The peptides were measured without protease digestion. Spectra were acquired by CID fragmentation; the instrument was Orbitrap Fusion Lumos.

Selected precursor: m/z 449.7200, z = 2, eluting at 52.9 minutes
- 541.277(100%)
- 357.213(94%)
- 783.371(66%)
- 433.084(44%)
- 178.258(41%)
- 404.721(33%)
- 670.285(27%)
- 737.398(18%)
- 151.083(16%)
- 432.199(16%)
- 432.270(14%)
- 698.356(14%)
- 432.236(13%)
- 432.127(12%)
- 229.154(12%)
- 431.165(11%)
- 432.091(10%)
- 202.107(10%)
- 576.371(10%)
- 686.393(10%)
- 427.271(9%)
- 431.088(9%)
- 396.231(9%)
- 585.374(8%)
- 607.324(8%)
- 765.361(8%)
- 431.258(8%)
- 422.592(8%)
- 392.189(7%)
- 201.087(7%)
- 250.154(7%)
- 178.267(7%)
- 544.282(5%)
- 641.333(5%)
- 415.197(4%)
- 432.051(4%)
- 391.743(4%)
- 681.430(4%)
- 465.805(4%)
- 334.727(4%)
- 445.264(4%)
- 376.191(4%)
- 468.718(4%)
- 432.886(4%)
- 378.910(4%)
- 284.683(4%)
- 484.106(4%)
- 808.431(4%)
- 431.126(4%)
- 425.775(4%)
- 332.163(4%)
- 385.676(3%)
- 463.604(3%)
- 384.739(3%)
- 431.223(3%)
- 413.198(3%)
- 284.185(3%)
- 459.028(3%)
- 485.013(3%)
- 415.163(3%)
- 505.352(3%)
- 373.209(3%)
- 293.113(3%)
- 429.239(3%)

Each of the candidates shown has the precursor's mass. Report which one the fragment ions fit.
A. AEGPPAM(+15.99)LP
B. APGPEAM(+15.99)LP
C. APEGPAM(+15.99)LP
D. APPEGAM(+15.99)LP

Option A. Matched fragment ions of the b and y series: 8 for A, 4 for B, 5 for C and 4 for D.

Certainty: 0.99
Matched peaks: b8 783.371, b7 670.285, y7 698.356, y2 229.154, b8-H2O 765.361, b2 201.087, y5 544.282, y6 641.333, y3 376.191
Looks chimeric with: FAPPQPVAA/2 at m/z 449.24, with y4 357.213, b5 541.277, b7 737.398, b8 808.431